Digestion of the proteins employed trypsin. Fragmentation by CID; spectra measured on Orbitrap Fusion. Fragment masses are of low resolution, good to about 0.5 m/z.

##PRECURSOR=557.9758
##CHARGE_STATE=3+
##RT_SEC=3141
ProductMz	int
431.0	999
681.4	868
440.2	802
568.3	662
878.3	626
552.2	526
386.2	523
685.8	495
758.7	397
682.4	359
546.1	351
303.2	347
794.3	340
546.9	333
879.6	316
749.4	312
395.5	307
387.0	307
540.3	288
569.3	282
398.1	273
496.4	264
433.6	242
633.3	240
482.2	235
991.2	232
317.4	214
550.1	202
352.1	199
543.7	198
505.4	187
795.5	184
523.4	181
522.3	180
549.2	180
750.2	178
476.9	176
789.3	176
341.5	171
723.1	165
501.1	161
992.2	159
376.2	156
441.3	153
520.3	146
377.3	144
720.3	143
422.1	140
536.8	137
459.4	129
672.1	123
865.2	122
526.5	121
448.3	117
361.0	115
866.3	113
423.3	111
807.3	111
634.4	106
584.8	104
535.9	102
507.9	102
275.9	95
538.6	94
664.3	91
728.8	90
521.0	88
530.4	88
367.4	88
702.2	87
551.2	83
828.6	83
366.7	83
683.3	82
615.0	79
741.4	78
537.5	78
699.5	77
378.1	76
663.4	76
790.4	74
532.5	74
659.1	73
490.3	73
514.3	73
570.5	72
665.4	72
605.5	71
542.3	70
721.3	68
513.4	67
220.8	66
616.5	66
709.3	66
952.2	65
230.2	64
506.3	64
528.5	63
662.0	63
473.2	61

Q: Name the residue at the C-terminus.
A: Arginine, R.

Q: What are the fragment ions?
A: 303.2 -> y2, 440.2 -> y3, 220.8 -> y3 2+, 568.3 -> y4, 681.4 -> y5, 794.3 -> y6, 476.9 -> y8 2+, 520.3 -> y9 2+, 448.3 -> b2, 505.4 -> b3, 633.3 -> b4, 720.3 -> b5, 878.3 -> b7, 496.4 -> b8 2+, 749.4 -> b12 2+, 663.4 -> y5-H2O, 664.3 -> y5-NH3, 431.0 -> b7-H2O 2+, 552.2 -> parent-H2O 3+, 441.3 -> y3 13C, 506.3 -> b3 13C, 569.3 -> y4 13C, 634.4 -> b4 13C, 682.4 -> y5 13C, 721.3 -> b5 13C, 795.5 -> y6 13C

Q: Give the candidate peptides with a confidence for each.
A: (tmt)-AFGQSSALLQHQR
Probability correct: 0.99

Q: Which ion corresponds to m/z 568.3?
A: Assignment for m/z 568.3: y4, i.e. the last 4 residues (QHQR), charge 1+.

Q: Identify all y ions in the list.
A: y2, y3, y4, y5, y6, y8 and y9.